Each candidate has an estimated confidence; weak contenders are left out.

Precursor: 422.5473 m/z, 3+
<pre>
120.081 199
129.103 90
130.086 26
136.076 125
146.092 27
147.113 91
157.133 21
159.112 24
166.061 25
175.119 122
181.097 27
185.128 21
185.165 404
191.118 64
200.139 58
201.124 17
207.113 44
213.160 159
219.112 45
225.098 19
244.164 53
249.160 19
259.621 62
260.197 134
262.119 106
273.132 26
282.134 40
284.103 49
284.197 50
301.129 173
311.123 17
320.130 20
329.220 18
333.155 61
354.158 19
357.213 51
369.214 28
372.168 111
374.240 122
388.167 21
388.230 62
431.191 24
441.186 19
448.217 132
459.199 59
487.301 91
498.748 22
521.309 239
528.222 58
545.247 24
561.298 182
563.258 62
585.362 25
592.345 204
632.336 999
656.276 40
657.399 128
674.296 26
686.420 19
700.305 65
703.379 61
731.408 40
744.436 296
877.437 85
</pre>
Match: AYHSSQAFNLK
Confidence: 0.99
Formula: C57H84N16O17
Share of listed intensity explained: 32%
Bond coverage: 7 of 10
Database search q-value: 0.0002
Order not shown by the fragments: A1-H3, S5-Q6
Identified fragments:
| m/z | ion |
|---|---|
| 120.081 | imm F |
| 129.103 | y1-H2O |
| 130.086 | y1-NH3 |
| 136.076 | imm Y |
| 147.113 | y1 |
| 207.113 | a2 |
| 260.197 | y2 |
| 333.155 | internal AFN |
| 354.158 | b3-H2O |
| 357.213 | y3-NH3 |
| 372.168 | b3 |
| 374.240 | y3 |
| 441.186 | b4-H2O |
| 459.199 | b4 |
| 521.309 | y4 |
| 528.222 | b5-H2O |
| 592.345 | y5 |
| 656.276 | b6-H2O |
| 674.296 | b6 |
| 703.379 | y6-NH3 |
| 877.437 | y8-NH3 |

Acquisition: Species in the dataset: Spodoptera frugiperda and Trichoplusia ni. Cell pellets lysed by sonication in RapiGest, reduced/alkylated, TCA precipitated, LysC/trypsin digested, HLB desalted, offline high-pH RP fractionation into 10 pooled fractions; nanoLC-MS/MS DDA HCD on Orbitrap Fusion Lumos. Recorded for this sample: strain: High Five; material: cells; extract: tryptic peptides, high pH reversed-phase prefractionated; method: MaxQuant Andromeda peak list, HCD FTMS. Peptides were produced with trypsin as the protease. Charge deconvolution was applied to those fragments whose charge was readable.